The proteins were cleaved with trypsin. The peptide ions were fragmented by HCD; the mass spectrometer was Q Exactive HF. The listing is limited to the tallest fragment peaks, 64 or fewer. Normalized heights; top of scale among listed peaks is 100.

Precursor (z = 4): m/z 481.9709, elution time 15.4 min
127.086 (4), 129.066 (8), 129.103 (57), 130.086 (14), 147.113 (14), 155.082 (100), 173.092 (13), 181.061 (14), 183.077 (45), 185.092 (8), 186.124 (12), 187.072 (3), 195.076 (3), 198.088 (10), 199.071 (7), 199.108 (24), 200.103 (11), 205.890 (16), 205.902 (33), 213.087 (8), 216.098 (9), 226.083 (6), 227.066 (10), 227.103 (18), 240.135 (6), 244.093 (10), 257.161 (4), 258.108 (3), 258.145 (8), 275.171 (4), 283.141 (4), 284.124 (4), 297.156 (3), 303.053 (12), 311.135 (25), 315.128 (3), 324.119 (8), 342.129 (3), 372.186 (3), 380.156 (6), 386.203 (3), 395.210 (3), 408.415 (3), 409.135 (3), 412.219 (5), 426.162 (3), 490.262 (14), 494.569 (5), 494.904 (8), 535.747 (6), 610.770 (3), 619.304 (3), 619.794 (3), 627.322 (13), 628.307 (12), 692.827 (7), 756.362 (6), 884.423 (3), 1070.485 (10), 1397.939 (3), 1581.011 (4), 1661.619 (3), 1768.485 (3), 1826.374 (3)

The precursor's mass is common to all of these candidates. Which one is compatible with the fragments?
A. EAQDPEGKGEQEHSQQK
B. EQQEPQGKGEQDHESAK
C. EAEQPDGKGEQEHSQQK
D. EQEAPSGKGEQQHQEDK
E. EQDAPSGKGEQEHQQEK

Answer: A (EAQDPEGKGEQEHSQQK).

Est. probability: 99%
Ion assignments:
147.113 y1
275.171 y2
490.262 y4
627.322 y5
756.362 y6
884.423 y7
1070.485 y9
535.747 y9²⁺
628.307 y11²⁺
692.827 y12²⁺
494.569 y13³⁺
129.103 y1-H2O
130.086 y1-NH3
257.161 y2-H2O
258.145 y2-NH3
386.203 y3-NH3
619.304 y11-H2O²⁺
619.794 y11-NH3²⁺
183.077 b2-H2O
311.135 b3-H2O
426.162 b4-H2O
173.092 a2
284.124 int. PEG
315.128 int. AQD
324.119 int. DPE-H2O
342.129 int. DPE
372.186 int. EGKG
412.219 int. PEGK
494.904 y13³⁺ 13C